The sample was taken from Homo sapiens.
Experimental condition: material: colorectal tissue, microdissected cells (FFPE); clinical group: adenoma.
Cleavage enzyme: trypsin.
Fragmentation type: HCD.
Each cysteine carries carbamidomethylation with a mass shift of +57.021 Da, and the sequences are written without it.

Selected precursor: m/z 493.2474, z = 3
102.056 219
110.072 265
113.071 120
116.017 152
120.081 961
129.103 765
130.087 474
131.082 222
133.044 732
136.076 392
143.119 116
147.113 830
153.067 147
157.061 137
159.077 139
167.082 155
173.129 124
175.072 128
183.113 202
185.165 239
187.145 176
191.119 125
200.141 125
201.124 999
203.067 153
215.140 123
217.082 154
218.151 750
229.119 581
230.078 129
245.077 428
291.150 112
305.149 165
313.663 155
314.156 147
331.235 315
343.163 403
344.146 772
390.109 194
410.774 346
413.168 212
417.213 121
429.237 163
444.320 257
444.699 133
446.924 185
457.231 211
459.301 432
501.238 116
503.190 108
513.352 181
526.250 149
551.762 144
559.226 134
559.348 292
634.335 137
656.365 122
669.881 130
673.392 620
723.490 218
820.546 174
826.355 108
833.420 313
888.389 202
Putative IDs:
* VEDLSTCNDLIAK (0.80)
* LDDLSTCNDLIAK (0.10)
Neutral mass: 1476.720 Da
Explained peaks, taking the likeliest candidate: 201.124 a(2) | 147.113 y(1) | 344.146 b(3) | 129.103 y(1)-H2O | 218.151 y(2) | 133.044 imm C(cam) | 673.392 y(6) | 229.119 b(2) | 130.087 y(1)-NH3 | 343.163 int. NDL | 331.235 y(3) | 833.420 y(7) | 559.348 y(5) | 444.320 y(4) | 102.056 imm E | 457.231 b(4) | 390.109 int. CND | 429.237 a(4) | 526.250 b(5)-H2O | 200.141 y(2)-H2O | 656.365 y(6)-NH3 | 417.213 y(7)++ | 503.190 int. CNDL